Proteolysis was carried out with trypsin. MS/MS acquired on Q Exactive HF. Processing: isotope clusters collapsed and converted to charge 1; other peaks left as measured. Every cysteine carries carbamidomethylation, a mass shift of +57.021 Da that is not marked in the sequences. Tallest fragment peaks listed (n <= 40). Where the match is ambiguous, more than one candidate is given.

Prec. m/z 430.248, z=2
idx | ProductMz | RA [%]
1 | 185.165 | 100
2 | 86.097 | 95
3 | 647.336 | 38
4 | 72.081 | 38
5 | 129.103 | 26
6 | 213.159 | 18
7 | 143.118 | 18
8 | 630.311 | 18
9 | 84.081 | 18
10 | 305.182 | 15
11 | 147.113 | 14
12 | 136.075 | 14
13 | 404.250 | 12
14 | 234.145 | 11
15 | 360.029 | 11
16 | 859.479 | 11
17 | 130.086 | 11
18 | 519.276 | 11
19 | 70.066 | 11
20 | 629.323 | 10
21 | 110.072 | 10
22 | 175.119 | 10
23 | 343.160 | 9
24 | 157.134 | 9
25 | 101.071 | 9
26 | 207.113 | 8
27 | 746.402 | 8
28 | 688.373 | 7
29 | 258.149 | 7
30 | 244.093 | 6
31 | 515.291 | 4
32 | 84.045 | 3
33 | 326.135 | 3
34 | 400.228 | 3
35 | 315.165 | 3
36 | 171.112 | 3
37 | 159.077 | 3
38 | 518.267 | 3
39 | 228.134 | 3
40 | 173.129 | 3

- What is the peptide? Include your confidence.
  LVQDVASK 99%

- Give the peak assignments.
  147.11  y1
234.15  y2
305.18  y3
404.25  y4
519.28  y5
647.34  y6
746.40  y7
213.16  b2
129.10  y1-H2O
130.09  y1-NH3
629.32  y6-H2O
630.31  y6-NH3
315.17  y6-H2O++
185.17  a2
143.12  internal-VA-CO
159.08  internal-AS
171.11  internal-VA
228.13  internal-VQ
244.09  internal-QD
343.16  internal-VQD
72.08  imm(V)
84.05  imm(Q-NH3)
84.08  imm(K-NH3)
86.10  imm(L/I)
101.07  imm(Q)

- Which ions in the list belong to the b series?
  b2.